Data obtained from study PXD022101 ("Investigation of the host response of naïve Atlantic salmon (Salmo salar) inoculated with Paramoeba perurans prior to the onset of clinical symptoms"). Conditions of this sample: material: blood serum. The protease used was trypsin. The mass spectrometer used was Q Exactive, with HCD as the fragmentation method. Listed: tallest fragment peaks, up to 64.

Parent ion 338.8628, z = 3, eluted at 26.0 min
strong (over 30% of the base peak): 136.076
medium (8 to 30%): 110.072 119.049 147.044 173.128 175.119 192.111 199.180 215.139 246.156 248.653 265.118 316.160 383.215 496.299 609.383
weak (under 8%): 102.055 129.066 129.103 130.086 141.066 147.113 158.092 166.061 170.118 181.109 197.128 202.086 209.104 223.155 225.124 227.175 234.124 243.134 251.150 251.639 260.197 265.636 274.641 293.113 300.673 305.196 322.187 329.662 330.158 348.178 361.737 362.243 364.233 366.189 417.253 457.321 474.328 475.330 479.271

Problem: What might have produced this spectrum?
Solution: YELLIHAR
Probability: 0.99

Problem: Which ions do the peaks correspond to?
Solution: 102.055 [immonium E], 110.072 [immonium H], 136.076 [immonium Y], 158.092 [y1-NH3+], 175.119 [y1+], 181.109 [int(HA-CO)], 192.111 [y3++], 199.180 [int(LL-CO)], 209.104 [int(HA)], 215.139 [int(EL-CO)], 223.155 [int(IH-CO)], 225.124 [int(EL-H2O)], 227.175 [int(LL)], 243.134 [int(EL)], 246.156 [y2+], 248.653 [y4++], 251.150 [int(IH)], 265.118 [a2+], 293.113 [b2+], 305.196 [y5++], 322.187 [int(IHA)], 361.737 [y6++], 364.233 [int(LIH)], 366.189 [y3-NH3+], 383.215 [y3+], 417.253 [y7-H2O++], 479.271 [y4-NH3+], 496.299 [y4+], 609.383 [y5+]

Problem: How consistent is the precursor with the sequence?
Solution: By calculation the m/z is 338.8625, which means an error of +0.7 ppm.

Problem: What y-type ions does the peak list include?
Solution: y1, y2, y3, y4, y5 and y6.